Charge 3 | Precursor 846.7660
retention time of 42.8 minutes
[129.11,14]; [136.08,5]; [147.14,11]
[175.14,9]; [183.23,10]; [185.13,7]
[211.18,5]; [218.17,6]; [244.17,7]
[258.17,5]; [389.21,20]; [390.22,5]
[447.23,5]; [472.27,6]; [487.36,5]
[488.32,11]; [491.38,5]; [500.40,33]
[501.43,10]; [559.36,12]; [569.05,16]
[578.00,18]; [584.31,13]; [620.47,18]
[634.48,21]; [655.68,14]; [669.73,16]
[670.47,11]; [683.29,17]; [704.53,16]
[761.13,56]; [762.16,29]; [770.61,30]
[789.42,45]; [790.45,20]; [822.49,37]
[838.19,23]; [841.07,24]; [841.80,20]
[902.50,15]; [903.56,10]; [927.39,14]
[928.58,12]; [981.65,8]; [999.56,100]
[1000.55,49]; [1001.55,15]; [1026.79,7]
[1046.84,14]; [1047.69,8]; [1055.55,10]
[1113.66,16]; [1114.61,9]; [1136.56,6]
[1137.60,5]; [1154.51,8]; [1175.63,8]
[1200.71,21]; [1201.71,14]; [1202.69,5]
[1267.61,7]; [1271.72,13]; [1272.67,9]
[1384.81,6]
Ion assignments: y1 147.14; y2 218.17; y4 389.21; y5 488.32; y6 559.36; y8 789.42; y9 902.50; y10 999.56; y10++ 500.40; y11 1113.66; y12 1200.71; y13 1271.72; y14 1384.81; y20++ 1046.84; b2 175.14; b5 447.23; b7 683.29; b9 927.39; b10 1055.55; b11 1154.51; b11++ 578.00; b12 1267.61; b12++ 634.48; b13++ 669.73; b15++ 770.61; y1-H2O 129.11; b3-H2O 244.17; b11-H2O 1136.56; b14-H2O++ 704.53; b6 or b17+++ 584.31; prec-H2O+++ 841.07; y4 isotope 390.22; y8 isotope 790.45; y9 isotope 903.56; y10 isotope 1000.55; y11 isotope 1114.61; y12 isotope 1201.71; y13 isotope 1272.67
ID: SSSNAHVEDKVLASNPITEAVGNAK
Confidence: high, 99%
Mods: none
Backbone bonds with an ion: 17 of 24
Source protein: Unconventional myosin-Va (Myo5c, E9Q1F5)
Protein's organism: Mus musculus
Observed mass: 2537.276 Da

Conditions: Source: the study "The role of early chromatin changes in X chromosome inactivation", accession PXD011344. Source species: Mus musculus. Sample conditions: strain: TX1072 female embryonic stem cell line or derived clone; material: embryonic stem cell nuclear extract; extract: anti-FLAG immunoprecipitation, on-bead digest. Digestion was done with trypsin. Fragment spectra were generated by HCD and measured on Orbitrap Fusion. The fragment scans are low resolution (about ±0.5 m/z).